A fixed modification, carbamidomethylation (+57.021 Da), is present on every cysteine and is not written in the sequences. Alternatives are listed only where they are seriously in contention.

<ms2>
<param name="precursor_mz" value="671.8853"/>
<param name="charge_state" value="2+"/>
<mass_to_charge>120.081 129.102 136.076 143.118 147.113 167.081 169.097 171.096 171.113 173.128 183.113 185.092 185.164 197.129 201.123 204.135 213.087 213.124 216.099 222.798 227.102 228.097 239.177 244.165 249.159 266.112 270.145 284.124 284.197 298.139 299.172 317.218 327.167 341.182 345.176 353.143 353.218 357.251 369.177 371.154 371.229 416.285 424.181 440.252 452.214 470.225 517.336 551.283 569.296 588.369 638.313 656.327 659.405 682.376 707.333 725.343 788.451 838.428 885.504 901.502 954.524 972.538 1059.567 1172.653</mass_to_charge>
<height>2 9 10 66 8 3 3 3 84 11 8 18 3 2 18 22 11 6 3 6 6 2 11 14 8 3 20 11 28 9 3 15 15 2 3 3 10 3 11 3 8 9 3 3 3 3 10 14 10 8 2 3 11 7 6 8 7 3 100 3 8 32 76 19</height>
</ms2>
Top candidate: AVISSPEAATVIGK (0.99)
Mods: none | Elemental formula: C59H103N15O20 | Mass error: +4.2 ppm | Share of listed intensity explained: 76% | Cleavages seen: 12 of 13 | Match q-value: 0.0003 | Protein match: K Homology domain-containing protein (BJF96_g2210, A0A2J8CCI6) | Protein positions: 119-132 | Order not shown by the fragments: A1-V2
Peak assignments: 885.504 -> y9, 171.113 -> b2, 1059.567 -> y11, 143.118 -> a2, 972.538 -> y10, 284.197 -> b3, 204.135 -> y2, 1172.653 -> y12, 201.123 -> internal-IS, 185.092 -> internal-SP, 317.218 -> y3, 369.177 -> internal-PEAA, 173.128 -> internal-IS-CO, 659.405 -> y7, 517.336 -> y5, 569.296 -> internal-PEAATV, 353.218 -> b4-H2O, 298.139 -> internal-PEA, 129.102 -> y1-H2O, 416.285 -> y4, 954.524 -> y10-H2O, 147.113 -> y1, 588.369 -> y6, 371.229 -> b4, 183.113 -> internal-IS-H2O, 788.451 -> y8, 227.102 -> internal-PE, 167.081 -> internal-SP-H2O, 470.225 -> internal-PEAAT, 440.252 -> b5-H2O

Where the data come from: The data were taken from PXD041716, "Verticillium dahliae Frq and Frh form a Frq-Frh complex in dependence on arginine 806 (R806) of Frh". This one is from Verticillium dahliae JR2. Experimental condition: strain: JR2; material: mycelium; medium: simulated xylem medium; time: 2 days; extract: GFP pull-down eluate. Enzymatic digestion was performed using trypsin. Instrument of acquisition: Q Exactive HF. Processing: isotope clusters collapsed and converted to charge 1; other peaks left as measured.